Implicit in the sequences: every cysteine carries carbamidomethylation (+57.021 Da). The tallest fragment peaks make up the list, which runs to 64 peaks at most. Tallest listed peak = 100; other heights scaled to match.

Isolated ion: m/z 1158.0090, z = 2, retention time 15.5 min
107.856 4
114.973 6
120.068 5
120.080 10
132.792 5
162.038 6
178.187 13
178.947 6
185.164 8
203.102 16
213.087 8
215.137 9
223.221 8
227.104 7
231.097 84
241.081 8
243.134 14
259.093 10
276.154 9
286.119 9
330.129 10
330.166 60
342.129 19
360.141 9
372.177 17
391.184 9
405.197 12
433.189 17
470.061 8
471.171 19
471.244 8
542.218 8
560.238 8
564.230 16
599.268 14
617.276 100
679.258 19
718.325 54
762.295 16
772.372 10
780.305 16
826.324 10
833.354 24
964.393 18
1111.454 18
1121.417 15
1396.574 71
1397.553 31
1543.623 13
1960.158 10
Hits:
1. TEVIEEAFPGMFMDTPEDEK, 0.99
Modified residues: none; Precursor error: +0.6 ppm; Explained intensity: 76%; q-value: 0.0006; Observed mass: 2314.003 Da; Stretches of unproven order: T1-E2, I4-A7, P9-M11, P16-E17, E19-K20
Peak assignments: 617.276 -> y_5, 231.097 -> b_2, 1396.574 -> y_12, 330.166 -> b_3, 718.325 -> y_6, 833.354 -> y_7, 679.258 -> internal PGMFMD, 471.171 -> internal PEDE, 342.129 -> internal PED, 964.393 -> y_8, 1111.454 -> y_9, 433.189 -> internal FPGM, 372.177 -> internal IEE, 564.230 -> internal PGMFM, 203.102 -> a_2, 243.134 -> internal IE, 599.268 -> y_5-H2O, 259.093 -> internal EE, 772.372 -> b_7, 120.080 -> immonium F, 330.129 -> internal EEA, 215.137 -> internal IE-CO, 276.154 -> y_2, 391.184 -> y_3, 286.119 -> internal PGM, 241.081 -> internal EE-H2O, 471.244 -> internal EVIE, 213.087 -> b_2-H2O, 227.104 -> internal PE

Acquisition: Proteolytic enzyme: trypsin. These spectra were measured on Orbitrap Fusion Lumos.